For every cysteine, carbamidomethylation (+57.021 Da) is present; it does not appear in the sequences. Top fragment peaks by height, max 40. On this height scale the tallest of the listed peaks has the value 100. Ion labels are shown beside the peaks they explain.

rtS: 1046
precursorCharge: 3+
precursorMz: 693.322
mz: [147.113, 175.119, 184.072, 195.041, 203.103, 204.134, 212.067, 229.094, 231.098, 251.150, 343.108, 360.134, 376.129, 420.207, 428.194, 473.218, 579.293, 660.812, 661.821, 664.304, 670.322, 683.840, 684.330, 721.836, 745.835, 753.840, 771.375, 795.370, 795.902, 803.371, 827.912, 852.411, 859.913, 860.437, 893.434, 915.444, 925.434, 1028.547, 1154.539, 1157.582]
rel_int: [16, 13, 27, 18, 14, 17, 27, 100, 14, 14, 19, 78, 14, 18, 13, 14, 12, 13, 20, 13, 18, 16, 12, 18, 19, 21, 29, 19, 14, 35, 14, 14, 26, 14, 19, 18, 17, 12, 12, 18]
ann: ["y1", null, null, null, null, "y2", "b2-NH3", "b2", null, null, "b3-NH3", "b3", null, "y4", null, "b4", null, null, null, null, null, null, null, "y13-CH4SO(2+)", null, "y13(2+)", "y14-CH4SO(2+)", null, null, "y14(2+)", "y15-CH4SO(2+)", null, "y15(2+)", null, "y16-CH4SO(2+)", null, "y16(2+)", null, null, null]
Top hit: NNMIVVQGDKHQM(ox)M(ox)SEGK, probability 0.90
Mods: oxidation on M13 and oxidation on M14
Chemical formula: C83H140N26O30S3
Intensity explained: 56%
Protein: Titin (Ttn, A2ASS6)
Position in protein: 14736-14753
Measured neutral mass: 2076.944 Da
Order taken from the database: V6-M14, S15-E16

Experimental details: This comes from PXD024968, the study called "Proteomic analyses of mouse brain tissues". Species sampled: Mus musculus. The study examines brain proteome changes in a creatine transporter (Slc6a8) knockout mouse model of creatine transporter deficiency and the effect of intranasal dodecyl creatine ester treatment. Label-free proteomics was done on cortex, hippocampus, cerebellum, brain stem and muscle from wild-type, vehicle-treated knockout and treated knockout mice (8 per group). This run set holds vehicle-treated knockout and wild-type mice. enzyme=trypsin. Peptides were fragmented with HCD and the spectra were recorded on Q Exactive HF.